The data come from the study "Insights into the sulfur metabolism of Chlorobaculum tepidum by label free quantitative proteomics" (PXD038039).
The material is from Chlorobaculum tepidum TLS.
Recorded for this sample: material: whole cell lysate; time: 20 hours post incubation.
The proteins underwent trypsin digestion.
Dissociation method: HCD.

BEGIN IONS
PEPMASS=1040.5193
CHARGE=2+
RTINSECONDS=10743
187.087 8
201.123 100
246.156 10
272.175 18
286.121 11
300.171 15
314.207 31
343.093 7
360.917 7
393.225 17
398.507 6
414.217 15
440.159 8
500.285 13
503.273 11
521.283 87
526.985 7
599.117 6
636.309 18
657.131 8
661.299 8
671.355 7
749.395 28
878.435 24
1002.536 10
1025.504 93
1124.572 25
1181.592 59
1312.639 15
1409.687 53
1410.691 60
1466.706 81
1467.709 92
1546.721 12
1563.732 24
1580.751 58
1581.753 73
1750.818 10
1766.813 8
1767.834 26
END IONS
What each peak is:
201.123: b2
246.156: y2
272.175: internal LW-28
286.121: internal GPM
300.171: internal LW
314.207: b3
393.225: y3
414.217: internal LWN
500.285: b4
503.273: y4-18
521.283: y4
636.309: y5
661.299: internal PMGVFE
671.355: b6
749.395: y6
878.435: y7
1025.504: y8
1124.572: y9
1181.592: y10
1312.639: y11
1409.687: y12
1410.691: y12 isotope
1466.706: y13
1467.709: y13 isotope
1563.732: y14-17
1580.751: y14
1581.753: y14 isotope
Likeliest peptide: TVLWNGPMGVFEIDQFAR
Posterior probability: 99%
Lower-ranked matches: none found
Modifications: none
Formula: C96H142N24O26S
Error: -0.4 ppm
Share of listed intensity explained: 89%
Bonds covered: 15 of 17
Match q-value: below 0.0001
Measured neutral mass: 2079.024 Da